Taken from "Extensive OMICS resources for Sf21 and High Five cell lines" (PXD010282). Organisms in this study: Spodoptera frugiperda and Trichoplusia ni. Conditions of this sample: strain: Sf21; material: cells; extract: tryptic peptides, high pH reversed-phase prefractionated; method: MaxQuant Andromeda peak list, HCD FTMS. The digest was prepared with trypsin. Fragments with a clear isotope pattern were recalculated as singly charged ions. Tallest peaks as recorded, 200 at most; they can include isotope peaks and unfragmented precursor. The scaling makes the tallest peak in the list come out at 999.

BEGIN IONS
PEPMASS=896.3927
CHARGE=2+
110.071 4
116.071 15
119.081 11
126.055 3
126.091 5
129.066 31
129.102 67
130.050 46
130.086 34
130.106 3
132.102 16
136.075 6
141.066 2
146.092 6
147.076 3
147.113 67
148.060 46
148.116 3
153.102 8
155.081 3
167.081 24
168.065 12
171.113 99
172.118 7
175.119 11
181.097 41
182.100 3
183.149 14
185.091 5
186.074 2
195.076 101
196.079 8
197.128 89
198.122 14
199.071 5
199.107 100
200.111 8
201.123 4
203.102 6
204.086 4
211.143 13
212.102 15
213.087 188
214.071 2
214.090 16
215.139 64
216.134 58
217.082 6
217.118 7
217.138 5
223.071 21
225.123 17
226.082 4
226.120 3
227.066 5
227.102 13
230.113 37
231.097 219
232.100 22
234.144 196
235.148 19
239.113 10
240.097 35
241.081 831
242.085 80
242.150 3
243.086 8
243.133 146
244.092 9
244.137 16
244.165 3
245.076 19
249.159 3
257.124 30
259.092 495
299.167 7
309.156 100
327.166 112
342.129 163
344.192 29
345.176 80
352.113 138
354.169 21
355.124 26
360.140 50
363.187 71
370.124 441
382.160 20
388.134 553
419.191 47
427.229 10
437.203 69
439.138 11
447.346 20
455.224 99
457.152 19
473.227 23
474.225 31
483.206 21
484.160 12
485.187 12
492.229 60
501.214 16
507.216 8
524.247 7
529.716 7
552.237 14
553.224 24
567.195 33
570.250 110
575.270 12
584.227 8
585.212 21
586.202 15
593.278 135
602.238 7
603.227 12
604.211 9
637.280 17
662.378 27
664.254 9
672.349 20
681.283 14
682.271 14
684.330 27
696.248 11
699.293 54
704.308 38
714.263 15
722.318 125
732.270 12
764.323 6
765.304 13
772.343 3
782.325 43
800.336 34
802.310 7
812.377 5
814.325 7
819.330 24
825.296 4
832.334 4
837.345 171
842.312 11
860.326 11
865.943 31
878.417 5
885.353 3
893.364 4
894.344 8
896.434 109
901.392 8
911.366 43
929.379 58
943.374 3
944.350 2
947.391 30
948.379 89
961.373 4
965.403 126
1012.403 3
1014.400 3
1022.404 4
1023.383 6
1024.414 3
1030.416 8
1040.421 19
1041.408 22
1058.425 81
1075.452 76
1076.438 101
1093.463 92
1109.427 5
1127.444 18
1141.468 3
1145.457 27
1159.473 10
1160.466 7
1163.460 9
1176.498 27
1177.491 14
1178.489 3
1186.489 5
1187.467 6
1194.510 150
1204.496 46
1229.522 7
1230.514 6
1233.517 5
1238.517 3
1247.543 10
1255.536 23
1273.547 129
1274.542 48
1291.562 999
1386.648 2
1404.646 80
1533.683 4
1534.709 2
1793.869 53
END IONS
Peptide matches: {"EEELPTQQDETEESK": 0.99}
Mods: none
Calculated mass: 1790.7694 Da
Explained intensity: 73%
Neutral mass: 1790.771 Da
Residues whose order the peaks leave open: none
Peak labels: y1-H2O = 129.10 | y1-NH3 = 130.09 | y1-H2O isotope = 130.11 | y1 = 147.11 | y1 isotope = 148.12 | PT-CO internal = 171.11 | PT-CO internal isotope = 172.12 | PT-H2O internal = 181.10 | PT-H2O internal isotope = 182.10 | LP-CO internal = 183.15 | ES-H2O internal = 199.07 | PT internal = 199.11 | PT internal isotope = 200.11 | LP internal = 211.14 | TQ-H2O internal = 212.10 | EL-CO internal = 215.14 | y2-H2O = 216.13 | ES internal = 217.08 | y2-NH3 = 217.12 | y2-H2O isotope = 217.14 | EL-H2O internal = 225.12 | DE-H2O internal = 227.07 | TQ internal = 230.11 | a2 = 231.10 | a2 isotope = 232.10 | y2 = 234.14 | y2 isotope = 235.15 | b2-H2O = 241.08 | b2-H2O isotope = 242.09 | b2-H2O 2nd isotope = 243.09 | EL internal = 243.13 | QD internal = 244.09 | EL internal isotope = 244.14 | DE internal = 245.08 | QQ internal = 257.12 | b2 = 259.09 | PTQ-H2O internal = 309.16 | PTQ internal = 327.17 | y3-H2O = 345.18 | a3 = 360.14 | y3 = 363.19 | b3-H2O = 370.12 | b3 = 388.13 | PTQQ internal = 455.22 | a4 = 473.23 | y8^2 = 483.21 | y4 = 492.23 | b4 = 501.21 | PTQQD internal = 570.25 | y5-H2O = 575.27 | y5 = 593.28 | y11-H2O^2 = 637.28 | PTQQDE internal = 699.29 | y6-H2O = 704.31 | y6 = 722.32 | y7-H2O = 819.33 | y7 = 837.35 | y8-H2O = 947.39 | y8-NH3 = 948.38 | y8 = 965.40 | y9-H2O = 1075.45 | y9-NH3 = 1076.44 | y9 = 1093.46 | y10-H2O = 1176.50 | y10 = 1194.51 | y11-H2O = 1273.55 | y11-H2O isotope = 1274.54 | y11 = 1291.56 | y12-H2O = 1386.65 | y12 = 1404.65 | y13 = 1533.68